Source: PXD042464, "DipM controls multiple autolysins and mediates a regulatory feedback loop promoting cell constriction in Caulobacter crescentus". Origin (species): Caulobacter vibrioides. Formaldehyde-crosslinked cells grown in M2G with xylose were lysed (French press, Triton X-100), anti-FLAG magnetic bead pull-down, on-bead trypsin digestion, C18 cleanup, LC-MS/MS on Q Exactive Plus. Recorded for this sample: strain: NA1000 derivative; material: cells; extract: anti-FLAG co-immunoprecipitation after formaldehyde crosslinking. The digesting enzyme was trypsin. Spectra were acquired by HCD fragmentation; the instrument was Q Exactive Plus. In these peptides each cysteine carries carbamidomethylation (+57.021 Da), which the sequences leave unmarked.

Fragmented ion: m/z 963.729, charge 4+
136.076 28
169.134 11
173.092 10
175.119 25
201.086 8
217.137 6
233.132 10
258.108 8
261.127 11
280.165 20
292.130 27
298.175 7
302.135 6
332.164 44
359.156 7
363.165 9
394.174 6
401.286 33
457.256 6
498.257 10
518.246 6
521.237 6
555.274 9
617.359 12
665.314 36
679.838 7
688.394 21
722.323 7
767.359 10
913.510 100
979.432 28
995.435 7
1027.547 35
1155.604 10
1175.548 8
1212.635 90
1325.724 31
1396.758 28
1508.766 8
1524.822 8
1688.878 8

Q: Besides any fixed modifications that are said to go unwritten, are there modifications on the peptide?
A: Yes, the peptide bears oxidation on M1 and oxidation on M17.

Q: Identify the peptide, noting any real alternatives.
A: M[Oxidation]IAWFGGAEPVTAEGAM[Oxidation]ALASAYQAIGQNPQATDLIR (highly likely, 90%)

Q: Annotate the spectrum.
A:
913.510,y8
1212.635,y11
332.164,b3
665.314,b5
1027.547,y9
401.286,y3
1325.724,y12
1396.758,y13
979.432,b9
136.076,imm(Y)
292.130,int. YQ
175.119,y1
688.394,y6
280.165,int. PVT-H2O
617.359,y5
261.127,b2
498.257,int. PVTAE
233.132,a2
173.092,int. TA
1155.604,y10
363.165,int. AYQ
555.274,int. PVTAEG
1175.548,b11
258.108,int. GAE
1524.822,y14
201.086,int. AE
359.156,int. TAEG
298.175,int. PVT
722.323,b6
518.246,b4
457.256,y8^2
302.135,int. TAE

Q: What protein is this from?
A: Soluble lytic murein transglycosylase SdpA (sdpA, A0A0H3C7P1), residues 141 to 177.